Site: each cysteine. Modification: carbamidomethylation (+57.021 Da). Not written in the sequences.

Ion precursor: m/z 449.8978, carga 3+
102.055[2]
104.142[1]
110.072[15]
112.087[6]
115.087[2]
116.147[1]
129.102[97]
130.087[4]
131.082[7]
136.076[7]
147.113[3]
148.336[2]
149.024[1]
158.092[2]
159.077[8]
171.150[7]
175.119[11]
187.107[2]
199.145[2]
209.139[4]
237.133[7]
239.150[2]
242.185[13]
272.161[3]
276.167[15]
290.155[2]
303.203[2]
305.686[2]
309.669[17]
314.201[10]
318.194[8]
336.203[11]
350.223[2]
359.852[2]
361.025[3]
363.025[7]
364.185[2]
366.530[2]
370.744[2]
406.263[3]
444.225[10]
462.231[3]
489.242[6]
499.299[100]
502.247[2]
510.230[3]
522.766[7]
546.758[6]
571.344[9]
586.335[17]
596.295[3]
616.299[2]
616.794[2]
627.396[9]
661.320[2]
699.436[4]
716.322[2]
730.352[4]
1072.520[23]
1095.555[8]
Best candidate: VRDMIDRGETR - 99%
Modified residues: none
Molecular formula: C53H94N20O19S
Theoretical neutral mass: 1346.6725 Da
Backbone bonds with an ion: 7 of 10
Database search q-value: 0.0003
Source protein: DNA replication licensing factor MCM3 (NEMVEDRAFT_v1g215383, A7SPE9)
Protein positions: 33-43
Order taken from the database: V1-R2, I5-D6, G8-E9
Peak labels: 175.12 (y1), 276.17 (y2), 462.23 (y4), 309.67 (y5++), 489.24 (y8++), 546.76 (y9++), 502.25 (b4), 730.35 (b6), 1072.52 (b9), 158.09 (y1-NH3), 616.30 (y10-NH3++), 239.15 (b2-NH3), 444.23 (precursor-NH3+++), 102.06 (imm. E), 112.09 (imm. R-NH3)

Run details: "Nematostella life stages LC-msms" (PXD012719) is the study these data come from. Sample source (organism): Nematostella vectensis. Peptides were generated by digestion with trypsin. Source instrument: Q Exactive. These are deconvoluted peaks, so an ion of higher charge, the precursor included, can appear at its 1+ m/z.